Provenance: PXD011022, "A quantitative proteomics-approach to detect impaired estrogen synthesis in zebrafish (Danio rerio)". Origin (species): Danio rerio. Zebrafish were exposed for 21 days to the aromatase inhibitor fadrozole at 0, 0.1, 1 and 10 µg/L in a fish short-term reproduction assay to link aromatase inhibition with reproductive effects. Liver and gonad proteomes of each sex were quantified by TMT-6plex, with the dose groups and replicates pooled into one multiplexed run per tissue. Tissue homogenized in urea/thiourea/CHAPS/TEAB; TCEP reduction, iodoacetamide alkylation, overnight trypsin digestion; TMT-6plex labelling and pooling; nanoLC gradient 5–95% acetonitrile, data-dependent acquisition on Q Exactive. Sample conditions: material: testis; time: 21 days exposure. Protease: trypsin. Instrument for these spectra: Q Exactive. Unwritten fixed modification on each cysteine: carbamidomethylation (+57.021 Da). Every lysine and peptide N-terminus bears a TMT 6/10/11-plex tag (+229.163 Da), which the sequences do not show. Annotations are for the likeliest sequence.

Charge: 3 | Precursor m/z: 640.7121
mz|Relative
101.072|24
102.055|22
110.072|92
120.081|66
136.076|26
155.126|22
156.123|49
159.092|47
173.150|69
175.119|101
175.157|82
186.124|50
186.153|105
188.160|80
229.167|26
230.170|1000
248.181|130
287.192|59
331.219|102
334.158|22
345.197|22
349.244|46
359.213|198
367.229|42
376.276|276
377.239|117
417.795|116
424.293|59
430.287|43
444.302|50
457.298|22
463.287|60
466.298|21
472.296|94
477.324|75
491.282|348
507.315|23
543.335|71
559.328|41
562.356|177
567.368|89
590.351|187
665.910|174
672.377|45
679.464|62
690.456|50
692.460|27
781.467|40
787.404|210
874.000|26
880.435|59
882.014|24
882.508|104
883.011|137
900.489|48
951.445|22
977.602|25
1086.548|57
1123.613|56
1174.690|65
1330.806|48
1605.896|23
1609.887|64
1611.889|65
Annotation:
376.276 y1 +K
477.324 y2 +T
417.795 y3++ +K
567.368 y6++ +LAD
781.467 y10++
359.213 b1 +E
472.296 b2 +I
543.335 b3 +A
672.377 b4 +E
787.404 b5 +D
900.489 b6 +L
1086.548 b8 +AD
466.298 y4-H2O++
331.219 a1
444.302 a2
102.055 imm E
230.170 whole tag
Leading candidate: EIAEDLADKTK
Reliability: 0.99
Modified residues: only the fixed ones; Chemical formula: C76[13C]12H149N16[15N]3O27; Monoisotopic mass: 1919.1184 Da; Mass error: -2.0 ppm; Bonds covered: 9 of 10; Protein match: Apolipoprotein C-I (apoc1, E9QDI1); Taxon: Danio rerio; Observed mass: 1919.114 Da